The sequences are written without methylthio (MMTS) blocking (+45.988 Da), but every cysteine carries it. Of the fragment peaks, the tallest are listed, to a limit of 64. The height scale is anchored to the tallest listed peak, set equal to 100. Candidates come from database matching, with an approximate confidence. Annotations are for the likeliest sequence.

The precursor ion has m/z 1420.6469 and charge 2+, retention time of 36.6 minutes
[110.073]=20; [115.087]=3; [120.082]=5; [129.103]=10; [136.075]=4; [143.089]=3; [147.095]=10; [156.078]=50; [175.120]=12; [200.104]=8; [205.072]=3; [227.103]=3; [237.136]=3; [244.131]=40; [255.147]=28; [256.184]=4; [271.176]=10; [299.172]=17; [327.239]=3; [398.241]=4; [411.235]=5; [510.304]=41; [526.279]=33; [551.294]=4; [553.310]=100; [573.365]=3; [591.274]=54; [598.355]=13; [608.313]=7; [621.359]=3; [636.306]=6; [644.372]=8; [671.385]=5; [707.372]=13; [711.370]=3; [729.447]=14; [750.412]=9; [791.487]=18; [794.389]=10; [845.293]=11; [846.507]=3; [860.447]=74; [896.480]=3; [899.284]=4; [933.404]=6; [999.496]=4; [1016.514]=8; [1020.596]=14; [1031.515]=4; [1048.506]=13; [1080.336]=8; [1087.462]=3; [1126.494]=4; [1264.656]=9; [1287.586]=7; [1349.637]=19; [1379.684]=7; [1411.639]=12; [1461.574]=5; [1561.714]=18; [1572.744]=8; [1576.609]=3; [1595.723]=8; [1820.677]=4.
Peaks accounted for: 110.073 is H immonium; 175.120 is y1; 791.487 is y7; 1020.596 is y10; 1264.656 is y12; 1287.586 is y24(2+); 1379.684 is y13; 1411.639 is p-18(2+); 1461.574 is b13; 1576.609 is b14; 1820.677 is b16
Leading candidate: HEHREEEEAAGADDEDTGAHVAPIVR
Est. probability: 0.60

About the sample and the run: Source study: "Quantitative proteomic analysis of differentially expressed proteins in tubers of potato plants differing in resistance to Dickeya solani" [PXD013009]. The sample was taken from Solanum tuberosum. The protein sample was treated with trypsin for digestion. Acquired on Q Exactive.